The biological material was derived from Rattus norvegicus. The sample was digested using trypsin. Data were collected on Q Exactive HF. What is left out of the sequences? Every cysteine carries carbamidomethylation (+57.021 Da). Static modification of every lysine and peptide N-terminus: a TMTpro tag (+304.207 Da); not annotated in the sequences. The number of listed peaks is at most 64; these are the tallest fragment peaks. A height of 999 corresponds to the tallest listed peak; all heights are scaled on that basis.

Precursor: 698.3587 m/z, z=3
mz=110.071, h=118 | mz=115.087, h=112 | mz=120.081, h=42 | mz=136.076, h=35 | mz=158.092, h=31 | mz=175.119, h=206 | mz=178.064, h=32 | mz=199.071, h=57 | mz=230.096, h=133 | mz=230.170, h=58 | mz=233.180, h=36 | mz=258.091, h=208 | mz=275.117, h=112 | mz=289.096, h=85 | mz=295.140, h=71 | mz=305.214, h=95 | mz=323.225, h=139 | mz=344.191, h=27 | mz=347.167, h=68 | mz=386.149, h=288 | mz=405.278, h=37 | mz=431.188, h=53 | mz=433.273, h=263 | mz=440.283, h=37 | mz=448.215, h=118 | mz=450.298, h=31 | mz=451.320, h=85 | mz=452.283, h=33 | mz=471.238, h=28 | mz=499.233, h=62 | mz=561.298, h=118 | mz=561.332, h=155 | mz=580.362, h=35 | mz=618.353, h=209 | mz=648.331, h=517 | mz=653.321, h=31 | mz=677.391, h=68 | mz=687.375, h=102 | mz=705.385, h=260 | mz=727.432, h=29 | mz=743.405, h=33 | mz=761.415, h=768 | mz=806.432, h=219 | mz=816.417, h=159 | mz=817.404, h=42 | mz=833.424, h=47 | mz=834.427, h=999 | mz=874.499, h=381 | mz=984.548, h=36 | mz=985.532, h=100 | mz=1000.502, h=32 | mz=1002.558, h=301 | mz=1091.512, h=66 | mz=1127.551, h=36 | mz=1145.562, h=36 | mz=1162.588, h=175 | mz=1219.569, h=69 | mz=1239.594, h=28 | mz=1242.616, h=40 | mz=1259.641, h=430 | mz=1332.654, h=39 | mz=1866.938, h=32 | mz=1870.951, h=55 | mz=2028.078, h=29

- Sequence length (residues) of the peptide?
  Number of residues: 16.

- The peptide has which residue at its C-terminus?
  Arginine, symbol R.

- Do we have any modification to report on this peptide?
  No reportable modification.

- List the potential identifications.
  #1 QQGSEPCQILSLTGDR (99%)

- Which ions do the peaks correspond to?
  b5 834.427
y7 761.415
y6 648.331
y11 1259.641
y8 874.499
y9 1002.558
int(PCQ) 386.149
b1 433.273
b4 705.385
a5 806.432
b3 618.353
int(PC) 258.091
y1 175.119
y10 1162.588
b5-18 816.417
b2 561.332
int(PC-28) 230.096
y4 448.215
y5 561.298
b4-18 687.375
y9-17 985.532
intact tag 305.214
int(CQ) 289.096
b8 1219.569
y3 347.167
a4 677.391
b7 1091.512
int(PCQI) 499.233
y4-17 431.188
b5-17 817.404
y11-17 1242.616
b9 1332.654
a1 405.278
y10-17 1145.562
y9-18 984.548
y7-18 743.405
y1-17 158.092

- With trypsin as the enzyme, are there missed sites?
  Zero.